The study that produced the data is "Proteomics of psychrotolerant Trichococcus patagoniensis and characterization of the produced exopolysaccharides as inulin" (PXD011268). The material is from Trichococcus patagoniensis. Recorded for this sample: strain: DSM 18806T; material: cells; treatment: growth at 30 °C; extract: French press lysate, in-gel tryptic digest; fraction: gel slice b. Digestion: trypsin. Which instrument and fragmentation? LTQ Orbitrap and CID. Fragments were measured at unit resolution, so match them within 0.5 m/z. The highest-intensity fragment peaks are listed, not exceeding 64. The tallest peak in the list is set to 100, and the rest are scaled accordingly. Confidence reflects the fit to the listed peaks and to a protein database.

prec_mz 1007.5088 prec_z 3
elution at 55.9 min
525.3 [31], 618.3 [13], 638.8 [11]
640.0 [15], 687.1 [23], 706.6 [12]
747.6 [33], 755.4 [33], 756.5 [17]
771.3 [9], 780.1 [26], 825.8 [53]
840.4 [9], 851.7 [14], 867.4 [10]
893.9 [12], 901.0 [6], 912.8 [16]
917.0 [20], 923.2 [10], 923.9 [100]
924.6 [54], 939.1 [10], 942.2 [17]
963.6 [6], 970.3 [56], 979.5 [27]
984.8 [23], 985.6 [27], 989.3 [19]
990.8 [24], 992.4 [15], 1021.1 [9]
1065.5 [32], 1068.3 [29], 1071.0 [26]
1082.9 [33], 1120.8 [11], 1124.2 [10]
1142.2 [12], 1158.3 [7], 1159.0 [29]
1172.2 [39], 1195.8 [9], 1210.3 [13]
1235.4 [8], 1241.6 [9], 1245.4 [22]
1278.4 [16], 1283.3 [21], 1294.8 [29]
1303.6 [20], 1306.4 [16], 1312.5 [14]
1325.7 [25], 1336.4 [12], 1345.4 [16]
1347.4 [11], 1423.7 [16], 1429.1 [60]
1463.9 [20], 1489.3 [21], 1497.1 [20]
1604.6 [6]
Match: LGILDANSSAEAVITGAELNTISDDDFLR, 0.90
PTMs: none; Theoretical neutral mass: 3019.4986 Da; Matched intensity: 12%; Protein: P-type Ca(2+) transporter (C8U37_10563, A0A2T5IMW7); Protein positions: 558-586; Protein's organism: Trichococcus patagoniensis; Measured neutral mass: 3019.505 Da; Order not shown by the fragments: L1-V13, I14-L19, S23-L28
Peaks accounted for: 970.3 (b20 2+), 924.6 (b10-H2O), 1423.7 (b28 2+), 867.4 (y7), 1021.1 (b21 2+), 1195.8 (y10), 1241.6 (b13), 963.6 (y8-NH3)